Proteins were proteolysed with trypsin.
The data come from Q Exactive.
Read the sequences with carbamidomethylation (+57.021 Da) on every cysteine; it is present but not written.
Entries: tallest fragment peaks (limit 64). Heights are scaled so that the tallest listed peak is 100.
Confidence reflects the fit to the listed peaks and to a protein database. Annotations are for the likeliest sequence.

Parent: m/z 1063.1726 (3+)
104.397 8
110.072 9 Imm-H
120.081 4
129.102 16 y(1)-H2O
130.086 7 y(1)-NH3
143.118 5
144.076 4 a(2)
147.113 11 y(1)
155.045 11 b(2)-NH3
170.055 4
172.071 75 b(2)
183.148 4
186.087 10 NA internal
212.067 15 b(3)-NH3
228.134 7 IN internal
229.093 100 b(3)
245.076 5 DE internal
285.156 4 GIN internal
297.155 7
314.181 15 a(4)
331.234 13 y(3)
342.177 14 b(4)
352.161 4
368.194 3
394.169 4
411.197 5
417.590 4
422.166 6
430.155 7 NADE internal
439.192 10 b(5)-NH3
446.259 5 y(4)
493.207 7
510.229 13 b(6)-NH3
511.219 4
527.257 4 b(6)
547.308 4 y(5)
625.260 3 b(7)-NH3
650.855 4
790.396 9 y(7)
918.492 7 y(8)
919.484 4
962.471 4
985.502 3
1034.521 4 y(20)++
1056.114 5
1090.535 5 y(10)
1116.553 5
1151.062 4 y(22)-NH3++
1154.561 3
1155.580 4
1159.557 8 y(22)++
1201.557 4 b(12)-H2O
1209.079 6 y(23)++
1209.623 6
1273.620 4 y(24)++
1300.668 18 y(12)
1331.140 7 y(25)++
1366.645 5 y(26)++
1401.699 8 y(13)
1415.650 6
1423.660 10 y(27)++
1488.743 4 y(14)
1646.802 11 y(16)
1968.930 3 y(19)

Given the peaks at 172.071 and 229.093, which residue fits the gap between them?
Delta = 57.022; match: glycine (G) (residue mass 57.021).

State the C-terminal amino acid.
That is lysine (K).

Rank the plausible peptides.
NGGINADEVSYVNAHGTSTPLGDKNETDALK 99%